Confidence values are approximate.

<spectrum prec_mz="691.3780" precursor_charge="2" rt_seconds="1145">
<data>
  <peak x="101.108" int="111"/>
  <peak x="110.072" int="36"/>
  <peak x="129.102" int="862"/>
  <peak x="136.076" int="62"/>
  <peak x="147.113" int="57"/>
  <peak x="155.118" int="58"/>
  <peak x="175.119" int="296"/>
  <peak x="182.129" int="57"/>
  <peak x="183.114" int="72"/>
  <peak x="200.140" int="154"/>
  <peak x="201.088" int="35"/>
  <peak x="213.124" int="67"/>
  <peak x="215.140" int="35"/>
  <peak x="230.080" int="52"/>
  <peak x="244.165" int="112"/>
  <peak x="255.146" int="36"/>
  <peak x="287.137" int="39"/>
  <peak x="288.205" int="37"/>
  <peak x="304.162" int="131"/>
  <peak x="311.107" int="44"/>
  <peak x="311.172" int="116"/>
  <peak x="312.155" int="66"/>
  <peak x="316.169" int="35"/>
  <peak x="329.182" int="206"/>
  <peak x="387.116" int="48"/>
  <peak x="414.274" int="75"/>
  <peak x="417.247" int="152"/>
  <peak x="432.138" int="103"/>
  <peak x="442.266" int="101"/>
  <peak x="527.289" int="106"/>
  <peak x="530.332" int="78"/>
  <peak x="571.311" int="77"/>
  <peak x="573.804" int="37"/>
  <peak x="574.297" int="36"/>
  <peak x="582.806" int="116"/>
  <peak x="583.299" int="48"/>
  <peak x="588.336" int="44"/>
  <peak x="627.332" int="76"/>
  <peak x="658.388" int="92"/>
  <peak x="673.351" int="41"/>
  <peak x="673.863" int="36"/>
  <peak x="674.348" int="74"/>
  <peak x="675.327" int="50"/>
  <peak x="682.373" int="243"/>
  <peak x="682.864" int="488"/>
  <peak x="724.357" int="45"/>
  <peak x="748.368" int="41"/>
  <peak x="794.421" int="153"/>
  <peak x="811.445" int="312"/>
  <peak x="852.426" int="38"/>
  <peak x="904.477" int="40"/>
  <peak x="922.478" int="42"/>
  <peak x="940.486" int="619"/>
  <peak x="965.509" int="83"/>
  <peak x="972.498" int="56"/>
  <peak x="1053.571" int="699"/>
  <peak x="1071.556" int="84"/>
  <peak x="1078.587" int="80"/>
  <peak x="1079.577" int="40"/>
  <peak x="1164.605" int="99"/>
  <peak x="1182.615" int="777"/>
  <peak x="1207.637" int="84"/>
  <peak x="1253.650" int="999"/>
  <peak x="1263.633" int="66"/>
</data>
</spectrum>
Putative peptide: KAEIEH[+15.9949]QLLER
Conf.: 0.75
Could also be: KAELEH[+15.9949]QLLER, 0.15
Identified fragments under the best match:
101.11	a1+
110.07	immonium H
175.12	y1+
182.13	b2-H2O+
183.11	b2-NH3+
200.14	b2+
201.09	internal-AE
287.14	y2-NH3+
304.16	y2+
311.17	b3-H2O+
312.16	b3-NH3+
329.18	b3+
414.27	a4+
417.25	y3+
442.27	b4+
527.29	y8++
530.33	y4+
571.31	b5+
582.81	y9-H2O++
583.30	y9-NH3++
627.33	y10++
658.39	y5+
682.37	p-H2O++
682.86	p-NH3++
724.36	b6+
794.42	y6-NH3+
811.45	y6+
852.43	b7+
922.48	y7-H2O+
940.49	y7+
965.51	b8+
1053.57	y8+
1078.59	b9+
1164.61	y9-H2O+
1182.62	y9+
1207.64	b10+
1253.65	y10+

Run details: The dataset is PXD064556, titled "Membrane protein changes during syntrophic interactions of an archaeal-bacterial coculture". Species in the dataset: Nitratidesulfovibrio vulgaris str. Hildenborough and Methanococcus maripaludis S2. Enzyme used for proteolysis: trypsin. For these measurements the instrument was Orbitrap Exploris 480 and fragmentation was done by HCD.